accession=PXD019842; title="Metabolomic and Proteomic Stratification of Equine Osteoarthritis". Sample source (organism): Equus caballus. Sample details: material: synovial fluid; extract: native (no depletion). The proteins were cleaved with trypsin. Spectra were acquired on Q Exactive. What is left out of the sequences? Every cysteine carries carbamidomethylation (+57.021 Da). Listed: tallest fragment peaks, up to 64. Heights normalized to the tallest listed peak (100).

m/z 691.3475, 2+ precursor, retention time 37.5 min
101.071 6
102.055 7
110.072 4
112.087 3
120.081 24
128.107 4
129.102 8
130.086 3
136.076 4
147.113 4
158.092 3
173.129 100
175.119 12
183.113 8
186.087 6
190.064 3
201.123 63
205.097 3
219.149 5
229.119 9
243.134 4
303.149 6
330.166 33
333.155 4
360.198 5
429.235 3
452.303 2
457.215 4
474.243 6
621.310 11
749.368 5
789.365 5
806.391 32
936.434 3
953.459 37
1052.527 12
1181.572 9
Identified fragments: 175.119 is y1 +R; 360.198 is y3 +GQ; 474.243 is y4 +N; 621.310 is y5 +F; 749.368 is y6 +Q; 806.391 is y7 +G; 953.459 is y8 +F; 1052.527 is y9 +V; 1181.572 is y10 +E; 201.123 is b2 +SI; 330.166 is b3 +E; 429.235 is b4 +V; 158.092 is y1-NH3; 457.215 is y4-NH3; 789.365 is y7-NH3; 936.434 is y8-NH3; 183.113 is b2-H2O; 173.129 is a2; 186.087 is int. GQ; 205.097 is int. FG; 229.119 is int. EV; 243.134 is int. IE; 333.155 is int. FGQ; 101.071 is Q immonium; 102.055 is E immonium; 112.087 is R-NH3 immonium; 120.081 is F immonium
Ranking:
1. SIEVFGQFNGQR (high)
Modifications: none
Formula: C61H92N18O19
Precursor mass error: +1.3 ppm
Measured neutral mass: 1380.680 Da